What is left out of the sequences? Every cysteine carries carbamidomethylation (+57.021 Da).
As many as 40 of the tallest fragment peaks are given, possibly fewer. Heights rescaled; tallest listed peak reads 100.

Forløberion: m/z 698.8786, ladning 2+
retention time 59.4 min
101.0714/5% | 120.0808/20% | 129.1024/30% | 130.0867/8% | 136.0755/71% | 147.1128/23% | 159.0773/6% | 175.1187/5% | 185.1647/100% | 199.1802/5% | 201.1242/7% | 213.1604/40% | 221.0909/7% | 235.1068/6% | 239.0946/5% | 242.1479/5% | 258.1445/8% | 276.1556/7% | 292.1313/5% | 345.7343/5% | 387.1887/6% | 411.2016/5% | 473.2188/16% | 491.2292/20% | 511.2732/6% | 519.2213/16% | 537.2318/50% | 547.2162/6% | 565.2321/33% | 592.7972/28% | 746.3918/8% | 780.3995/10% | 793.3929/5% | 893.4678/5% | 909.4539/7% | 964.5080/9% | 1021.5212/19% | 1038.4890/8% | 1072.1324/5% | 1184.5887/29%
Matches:
1. IVYGAFNKVEEK | near certain, 99%
Molecular formula: C65H101N15O19
Precursor neutral mass: 1395.743 Da
Peaks accounted for:
Imm-F 120.0808
y1-H2O 129.1024
y1-NH3 130.0867
Imm-Y 136.0755
y1 147.1128
a2 185.1647
b2 213.1604
int YG 221.0909
y2-H2O 258.1445
y2 276.1556
y3-H2O 387.1887
y9++ 511.2732
y10++ 592.7972
y6 746.3918
y7 893.4678
y8 964.5080
y9 1021.5212
y10 1184.5887

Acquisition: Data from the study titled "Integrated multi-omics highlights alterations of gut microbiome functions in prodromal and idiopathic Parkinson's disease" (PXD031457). Sample conditions: organism: human gut metagenome; material: feces; clinical group: idiopathic REM sleep behaviour disorder. Protein cleavage by trypsin. Measurements were performed with Q Exactive HF as the instrument.